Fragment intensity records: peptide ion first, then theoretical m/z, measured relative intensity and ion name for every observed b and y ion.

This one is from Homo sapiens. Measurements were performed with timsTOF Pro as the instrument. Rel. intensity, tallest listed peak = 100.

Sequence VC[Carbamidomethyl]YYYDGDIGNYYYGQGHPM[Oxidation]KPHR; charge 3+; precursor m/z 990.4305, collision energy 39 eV
260.106: 62 = b2
391.211: 51 = y6^2
409.231: 57 = y3
423.170: 77 = b3
459.740: 100 = y7^2
488.251: 57 = y8^2
537.326: 9 = y4
552.280: 8 = y9^2
580.791: 42 = y10^2
586.233: 66 = b4
662.322: 39 = y11^2
684.361: 42 = y5
743.854: 57 = y12^2
749.296: 33 = b5
781.414: 65 = y6
825.386: 65 = y13^2
864.323: 50 = b6
882.407: 23 = y14^2
910.918: 69 = y15^2
918.473: 25 = y7
921.345: 39 = b7
967.460: 41 = y16^2
975.494: 44 = y8
1024.973: 28 = y17^2
1036.372: 65 = b8
1053.484: 52 = y18^2
1094.939: 53 = b18^2
1103.553: 20 = y9
1110.998: 43 = y19^2
1149.456: 8 = b9
1192.529: 43 = y20^2
1206.477: 41 = b10
1274.061: 62 = y21^2
1320.520: 19 = b11
1355.593: 98 = y22^2
1435.608: 26 = y23^2

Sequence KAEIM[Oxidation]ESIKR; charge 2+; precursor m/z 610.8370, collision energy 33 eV
329.182: 100 = b3
442.266: 53 = b4
503.330: 39 = y4
632.373: 31 = y5
718.344: 71 = b6
779.408: 60 = y6
892.492: 66 = y7
1021.535: 80 = y8
1092.572: 86 = y9

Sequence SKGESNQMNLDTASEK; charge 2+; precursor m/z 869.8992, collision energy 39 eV
276.155: 57 = y2
363.187: 41 = y3
402.198: 20 = b4
434.225: 43 = y4
535.272: 100 = y5
603.273: 36 = b6
650.299: 66 = y6
731.332: 20 = b7
763.383: 22 = y7
862.372: 35 = b8
877.426: 44 = y8
1008.467: 40 = y9
1089.499: 8 = b10
1136.525: 42 = y10
1204.526: 36 = b11
1250.568: 20 = y11
1337.600: 21 = y12
1523.664: 19 = y14

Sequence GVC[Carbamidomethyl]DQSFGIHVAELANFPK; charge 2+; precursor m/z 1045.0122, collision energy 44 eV
244.166: 98 = y2
317.128: 15 = b3
391.234: 79 = y3
505.277: 70 = y4
560.213: 51 = b5
576.314: 100 = y5
647.245: 40 = b6
689.398: 13 = y6
794.314: 37 = b7
818.441: 45 = y7
851.335: 27 = b8
889.478: 57 = y8
964.419: 54 = b9
988.546: 45 = y9
1101.478: 48 = b10
1125.605: 50 = y10
1238.689: 42 = y11
1271.584: 12 = b12
1295.711: 36 = y12
1400.626: 53 = b13
1442.779: 75 = y13
1529.811: 22 = y14

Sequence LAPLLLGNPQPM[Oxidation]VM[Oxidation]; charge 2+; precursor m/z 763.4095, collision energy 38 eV
265.122: 87 = y2
282.181: 23 = b3
395.265: 34 = b4
412.157: 32 = y3
508.349: 32 = b5
509.210: 100 = y4
621.433: 30 = b6
637.268: 35 = y5
678.455: 40 = b7
734.321: 34 = y6
792.498: 22 = b8
848.364: 25 = y7
905.386: 23 = y8
1017.609: 6 = b10
1018.470: 13 = y9
1131.554: 7 = y10

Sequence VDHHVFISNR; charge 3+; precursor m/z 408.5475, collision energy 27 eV
352.162: 55 = b3
368.182: 53 = b6^2
376.194: 92 = y3
489.220: 41 = b4
489.278: 60 = y4
505.270: 69 = y8^2
588.289: 42 = b5
636.346: 54 = y5
735.415: 43 = y6
872.474: 100 = y7

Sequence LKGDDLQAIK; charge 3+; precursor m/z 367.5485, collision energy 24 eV
242.186: 10 = b2
260.197: 38 = y2
331.234: 62 = y3
414.235: 58 = b4
459.293: 100 = y4
529.262: 99 = b5
572.377: 60 = y5
642.346: 59 = b6
770.404: 21 = b7

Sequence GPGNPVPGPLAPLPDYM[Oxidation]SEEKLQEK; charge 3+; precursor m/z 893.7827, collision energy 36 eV
276.155: 28 = y2
326.146: 37 = b4
404.214: 44 = y3
423.199: 37 = b5
517.298: 46 = y4
522.267: 77 = b6
619.320: 40 = b7
645.393: 38 = y5
676.341: 34 = b8
756.848: 14 = y12^2
774.436: 23 = y6
861.916: 23 = y14^2
886.478: 39 = b10
897.435: 38 = y15^2
903.478: 14 = y7
957.515: 61 = b11
990.510: 47 = y8
1031.014: 29 = y18^2
1079.540: 100 = y19^2
1082.025: 62 = b21^2
1129.075: 53 = y20^2
1137.546: 7 = y9
1138.567: 34 = b22^2
1167.652: 31 = b13
1177.601: 70 = y21^2
1267.118: 27 = b24^2
1379.732: 22 = b15
1512.689: 23 = y12